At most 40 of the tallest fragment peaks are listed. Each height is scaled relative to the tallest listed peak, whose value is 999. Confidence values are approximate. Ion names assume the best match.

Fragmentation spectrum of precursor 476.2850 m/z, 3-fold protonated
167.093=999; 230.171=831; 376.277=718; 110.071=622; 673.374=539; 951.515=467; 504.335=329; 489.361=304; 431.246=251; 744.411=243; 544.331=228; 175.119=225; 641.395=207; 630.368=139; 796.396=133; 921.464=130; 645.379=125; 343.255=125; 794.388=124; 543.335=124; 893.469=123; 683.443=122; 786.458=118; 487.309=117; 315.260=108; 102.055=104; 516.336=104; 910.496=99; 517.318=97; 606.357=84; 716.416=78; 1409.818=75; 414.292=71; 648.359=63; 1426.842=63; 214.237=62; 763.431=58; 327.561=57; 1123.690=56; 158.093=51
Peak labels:
* 230.171 = tag ion
* 376.277 = y(1)
* 110.071 = imm. H
* 673.374 = b(4)
* 504.335 = y(2)
* 431.246 = b(2)
* 544.331 = b(3)
* 641.395 = y(3)
* 645.379 = a(4)
* 786.458 = b(5)
* 487.309 = y(2)-NH3
* 102.055 = imm. E
* 516.336 = a(3)
* 1426.842 = prec
Putative peptide: (tmt)-SNLEIHQK(tmt) 99%
Modified residues: a TMT 6/10/11-plex tag on the N-terminus and a TMT 6/10/11-plex tag on K8 | Calculated mass: 1425.8346 Da | Precursor mass error: -1.0 ppm | Intensity explained: 51% | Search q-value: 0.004 | Neutral mass: 1425.833 Da | Residues the ladder does not order: S1-N2

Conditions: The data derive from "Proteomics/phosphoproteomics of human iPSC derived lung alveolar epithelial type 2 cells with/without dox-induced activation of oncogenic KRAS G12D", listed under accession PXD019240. Sample from Homo sapiens. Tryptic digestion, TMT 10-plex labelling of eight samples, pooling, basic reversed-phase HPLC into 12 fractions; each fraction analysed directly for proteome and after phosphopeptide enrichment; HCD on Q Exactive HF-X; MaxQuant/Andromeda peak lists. Digestion protease: trypsin. The peptides were measured on Q Exactive HF-X. Processing: isotope clusters collapsed and converted to charge 1; other peaks left as measured.